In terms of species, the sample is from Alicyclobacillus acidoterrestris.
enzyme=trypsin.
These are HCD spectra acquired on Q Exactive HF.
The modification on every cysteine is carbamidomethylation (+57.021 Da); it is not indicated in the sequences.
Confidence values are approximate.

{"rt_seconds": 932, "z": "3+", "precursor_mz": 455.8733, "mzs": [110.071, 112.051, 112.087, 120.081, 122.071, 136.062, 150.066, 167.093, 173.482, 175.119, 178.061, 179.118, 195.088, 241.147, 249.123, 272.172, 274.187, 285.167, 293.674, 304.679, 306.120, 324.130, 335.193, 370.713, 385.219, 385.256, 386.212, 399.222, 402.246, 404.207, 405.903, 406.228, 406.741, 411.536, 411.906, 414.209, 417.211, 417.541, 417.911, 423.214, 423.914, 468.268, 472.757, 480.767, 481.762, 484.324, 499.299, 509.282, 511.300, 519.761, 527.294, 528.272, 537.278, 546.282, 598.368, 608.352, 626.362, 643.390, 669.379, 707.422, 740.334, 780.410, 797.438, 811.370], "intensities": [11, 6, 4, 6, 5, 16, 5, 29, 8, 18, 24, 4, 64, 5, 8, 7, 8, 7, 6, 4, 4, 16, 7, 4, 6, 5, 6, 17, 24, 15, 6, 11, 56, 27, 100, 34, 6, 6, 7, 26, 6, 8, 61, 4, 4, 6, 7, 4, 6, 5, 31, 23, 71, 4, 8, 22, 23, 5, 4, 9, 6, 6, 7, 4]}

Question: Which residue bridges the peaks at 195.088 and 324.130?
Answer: gap=129.042; residue=glutamate (E); residue mass=129.043

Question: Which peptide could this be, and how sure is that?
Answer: GHEFGAT[Phospho]TGRPR
Match probability: 0.90
Alternative assignments: GHEFGATT[Phospho]GRPR - 0.05
Localization is not certain.

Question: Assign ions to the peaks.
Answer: {"H immonium": 110.071, "R-NH3 immonium": 112.087, "F immonium": 120.081, "a2": 167.093, "y1": 175.119, "b2": 195.088, "y2": 272.172, "y5++": 293.674, "b3-H2O": 306.120, "b3": 324.130, "y6-H3PO4++": 335.193, "y7-H3PO4++": 370.713, "y8-H3PO4++": 399.222, "precursor-H3PO4+++": 423.214, "y4-NH3": 468.268, "y9-H3PO4++": 472.757, "y10-H3PO4++": 537.278, "y6-H3PO4": 669.379, "y8-H3PO4": 797.438}

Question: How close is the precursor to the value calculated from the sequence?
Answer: Using the theoretical m/z of 455.8735, one obtains an error of -0.4 ppm.

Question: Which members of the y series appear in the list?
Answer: y1, y2 and y5.